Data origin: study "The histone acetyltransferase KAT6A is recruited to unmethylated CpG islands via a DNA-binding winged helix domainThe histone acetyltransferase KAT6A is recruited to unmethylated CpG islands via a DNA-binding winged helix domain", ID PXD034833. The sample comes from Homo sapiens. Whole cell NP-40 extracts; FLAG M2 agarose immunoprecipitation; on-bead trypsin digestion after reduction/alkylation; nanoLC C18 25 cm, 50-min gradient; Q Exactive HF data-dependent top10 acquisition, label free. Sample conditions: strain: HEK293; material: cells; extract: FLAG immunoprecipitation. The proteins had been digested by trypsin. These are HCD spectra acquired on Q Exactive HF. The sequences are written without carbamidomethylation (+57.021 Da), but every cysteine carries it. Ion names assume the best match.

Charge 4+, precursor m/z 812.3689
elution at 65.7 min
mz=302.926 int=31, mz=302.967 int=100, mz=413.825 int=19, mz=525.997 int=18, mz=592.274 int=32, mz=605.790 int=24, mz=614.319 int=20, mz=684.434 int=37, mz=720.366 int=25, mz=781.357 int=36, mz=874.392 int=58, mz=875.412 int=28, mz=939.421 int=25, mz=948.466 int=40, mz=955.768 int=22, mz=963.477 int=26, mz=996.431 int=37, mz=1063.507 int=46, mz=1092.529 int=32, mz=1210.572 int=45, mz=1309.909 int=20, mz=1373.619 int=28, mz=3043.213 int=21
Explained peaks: 874.392 y15^2, 1063.507 y9, 1210.572 y10, 948.466 y8, 996.431 y17^2, 781.357 y13^2, 1092.529 b9, 592.274 y5, 1373.619 y11, 720.366 y6, 605.790 y10^2
Candidate peptides:
1. KLKEMFDAEYDEGESTYFDDLKGEMQK 90%
Modified residues: none; Elemental formula: C142H212N32O51S2; Monoisotopic mass: 3245.4421 Da; Error: +1.4 ppm; Cleavages seen: 10 of 26; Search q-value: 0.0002; Protein match: Ribosome biogenesis protein BMS1 homolog (BMS1, Q14692); Taxon: Homo sapiens; Neutral mass: 3245.446 Da; Order taken from the database: K1-E9, D11-E12, G13-E14, S15-T16, D20-L21, G23-K27